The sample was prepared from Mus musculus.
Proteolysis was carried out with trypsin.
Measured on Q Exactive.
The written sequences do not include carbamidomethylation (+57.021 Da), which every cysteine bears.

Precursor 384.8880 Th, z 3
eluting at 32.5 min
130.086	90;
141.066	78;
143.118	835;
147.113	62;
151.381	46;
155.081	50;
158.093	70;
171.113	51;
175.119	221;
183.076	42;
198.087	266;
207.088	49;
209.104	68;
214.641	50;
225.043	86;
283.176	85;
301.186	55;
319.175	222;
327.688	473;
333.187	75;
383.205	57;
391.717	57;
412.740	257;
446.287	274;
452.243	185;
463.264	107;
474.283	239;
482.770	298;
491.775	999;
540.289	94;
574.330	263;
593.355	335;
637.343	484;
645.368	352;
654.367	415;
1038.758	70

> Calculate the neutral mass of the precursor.
It comes to 1151.642 Da, via (m/z − 1.00728) × 3.

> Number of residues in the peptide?
It contains 11 residues.

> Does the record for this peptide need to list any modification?
No reportable modification.

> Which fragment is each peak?
y1+ = 175.12 | y3++ = 214.64 | y5+ = 654.37 | y5++ = 327.69 | y7++ = 412.74 | y8++ = 463.26 | y9++ = 491.78 | b2+ = 171.11 | y1-NH3+ = 158.09 | y4-NH3+ = 540.29 | y5-NH3+ = 637.34 | y5-NH3++ = 319.18 | y9-H2O++ = 482.77 | a2+ = 143.12 | int(PER) = 383.21

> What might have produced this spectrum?
GLGTGLPERPR
ID confidence: 0.99

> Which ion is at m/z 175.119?
The peak at m/z 175.119 is assigned to y1+, which represents the last residue (R), charge 1+.

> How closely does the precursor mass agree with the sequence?
The error is +0.9 ppm, given a calculated m/z of 384.8876.

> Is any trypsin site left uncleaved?
The peptide contains none.

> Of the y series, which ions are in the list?
y1, y3, y5, y7, y8 and y9.